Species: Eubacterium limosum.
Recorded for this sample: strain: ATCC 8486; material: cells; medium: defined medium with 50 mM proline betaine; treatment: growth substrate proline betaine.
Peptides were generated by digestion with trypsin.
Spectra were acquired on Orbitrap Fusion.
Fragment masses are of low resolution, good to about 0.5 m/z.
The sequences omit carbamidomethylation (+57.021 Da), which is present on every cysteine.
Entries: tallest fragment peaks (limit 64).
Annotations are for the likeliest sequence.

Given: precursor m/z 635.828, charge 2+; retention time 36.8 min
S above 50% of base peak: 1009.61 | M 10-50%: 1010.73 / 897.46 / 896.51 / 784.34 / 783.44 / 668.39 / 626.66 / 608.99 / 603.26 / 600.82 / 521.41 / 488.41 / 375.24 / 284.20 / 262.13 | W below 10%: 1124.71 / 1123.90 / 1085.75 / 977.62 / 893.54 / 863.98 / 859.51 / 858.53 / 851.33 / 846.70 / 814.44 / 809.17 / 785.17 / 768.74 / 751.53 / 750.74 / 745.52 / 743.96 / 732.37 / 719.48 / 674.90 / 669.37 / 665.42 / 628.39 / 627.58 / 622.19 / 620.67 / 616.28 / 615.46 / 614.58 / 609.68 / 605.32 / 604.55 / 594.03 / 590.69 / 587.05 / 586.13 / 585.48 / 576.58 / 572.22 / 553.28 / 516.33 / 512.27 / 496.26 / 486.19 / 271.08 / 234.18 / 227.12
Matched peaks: a_2 at 234.18; b_2 at 262.13; b_3 at 375.24; b_4 at 488.41; y_5 at 521.41; b_5 at 603.26; precursor-H2O 2+ at 626.66; y_6 at 668.39; y_6 iso1 at 669.37; b_6-H2O at 732.37; y_7 at 783.44; y_7 iso1 at 784.34; y_8 at 896.51; y_8 iso1 at 897.46; b_9 at 977.62; y_9 at 1009.61; y_9 iso1 at 1010.73
Plausible peptides: {"TCLIDFGGLFK": "confident"}
Modified residues: only the fixed ones
Molecular formula: C59H91N13O16S
Monoisotopic mass: 1269.6427 Da
Share of listed intensity explained: 67%
Bond coverage: 6 of 10
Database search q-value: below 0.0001
Measured neutral mass: 1269.641 Da
Residues the ladder does not order: T1-C2, G7-L9, F10-K11